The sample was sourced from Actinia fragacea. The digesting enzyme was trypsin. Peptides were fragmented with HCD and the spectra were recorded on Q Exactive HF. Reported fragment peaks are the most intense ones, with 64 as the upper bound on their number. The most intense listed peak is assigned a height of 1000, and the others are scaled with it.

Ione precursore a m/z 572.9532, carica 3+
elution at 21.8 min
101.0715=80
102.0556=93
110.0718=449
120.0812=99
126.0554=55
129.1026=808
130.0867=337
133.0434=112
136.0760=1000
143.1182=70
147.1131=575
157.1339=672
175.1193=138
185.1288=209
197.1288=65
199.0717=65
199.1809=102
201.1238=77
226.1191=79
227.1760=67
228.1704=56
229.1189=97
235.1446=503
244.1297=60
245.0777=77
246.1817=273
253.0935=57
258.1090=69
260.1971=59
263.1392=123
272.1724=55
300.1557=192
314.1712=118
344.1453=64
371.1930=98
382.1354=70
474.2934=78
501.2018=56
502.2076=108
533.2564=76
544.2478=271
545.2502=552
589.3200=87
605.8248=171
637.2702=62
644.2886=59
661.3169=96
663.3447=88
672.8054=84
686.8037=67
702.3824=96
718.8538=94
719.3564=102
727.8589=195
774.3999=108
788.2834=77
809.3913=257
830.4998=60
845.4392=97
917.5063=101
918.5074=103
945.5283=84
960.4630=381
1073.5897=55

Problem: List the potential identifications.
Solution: VYEDHQDKIDEVVK [very high, 99%]

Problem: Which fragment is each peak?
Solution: Imm-Q 101.0715 | Imm-E 102.0556 | Imm-H 110.0718 | y1-H2O 129.1026 | y1-NH3 130.0867 | Imm-Y 136.0760 | y1 147.1131 | int(ID-CO) 201.1238 | y2-H2O 228.1704 | int(ID) 229.1189 | a2 235.1446 | int(DK) 244.1297 | int(ED) 245.0777 | y2 246.1817 | int(DH) 253.0935 | b2 263.1392 | int(DEV) 344.1453 | int(EDH) 382.1354 | y4 474.2934 | y5 589.3200 | y10++ 605.8248 | y11++ 663.3447 | b11++ 686.8037 | y12-H2O++ 718.8538 | y12-H2O++ isotope 719.3564 | y12++ 727.8589 | y13++ 809.3913 | y7 830.4998 | y8 945.5283 | y9 1073.5897